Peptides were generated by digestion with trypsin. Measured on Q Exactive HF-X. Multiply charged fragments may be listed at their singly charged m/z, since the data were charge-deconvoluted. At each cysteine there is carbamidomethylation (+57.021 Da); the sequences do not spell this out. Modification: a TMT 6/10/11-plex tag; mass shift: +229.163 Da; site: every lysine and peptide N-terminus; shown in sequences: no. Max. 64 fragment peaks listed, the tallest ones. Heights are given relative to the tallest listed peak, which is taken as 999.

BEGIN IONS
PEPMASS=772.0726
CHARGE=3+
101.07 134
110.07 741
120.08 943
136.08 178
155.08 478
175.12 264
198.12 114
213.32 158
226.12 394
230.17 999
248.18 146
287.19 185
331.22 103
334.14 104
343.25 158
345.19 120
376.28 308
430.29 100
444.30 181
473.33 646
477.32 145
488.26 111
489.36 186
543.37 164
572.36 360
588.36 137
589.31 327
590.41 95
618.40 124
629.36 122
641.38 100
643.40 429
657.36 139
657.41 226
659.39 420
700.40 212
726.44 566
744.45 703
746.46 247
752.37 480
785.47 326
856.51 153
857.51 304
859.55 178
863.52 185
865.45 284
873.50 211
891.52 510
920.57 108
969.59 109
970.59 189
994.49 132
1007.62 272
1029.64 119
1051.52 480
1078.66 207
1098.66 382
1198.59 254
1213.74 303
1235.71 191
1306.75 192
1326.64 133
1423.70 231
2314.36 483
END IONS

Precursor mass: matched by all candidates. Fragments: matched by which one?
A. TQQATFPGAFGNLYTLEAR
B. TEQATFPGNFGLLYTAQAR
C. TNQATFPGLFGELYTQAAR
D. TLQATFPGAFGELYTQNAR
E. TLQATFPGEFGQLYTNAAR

D, which is TLQATFPGAFGELYTQNAR.

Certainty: 99%
What each peak is:
* 175.12 = y1
* 488.26 = y4
* 589.31 = y5
* 752.37 = y6
* 865.45 = y7
* 994.49 = y8
* 1051.52 = y9
* 1198.59 = y10
* 1326.64 = y12
* 1423.70 = y13
* 331.22 = b1
* 444.30 = b2
* 572.36 = b3
* 643.40 = b4
* 744.45 = b5
* 891.52 = b6
* 726.44 = b5-H2O
* 873.50 = b6-H2O
* 863.52 = a6
* 226.12 = int PGA
* 334.14 = int FGE
* 101.07 = Q immonium
* 120.08 = F immonium
* 136.08 = Y immonium
* 230.17 = tag ion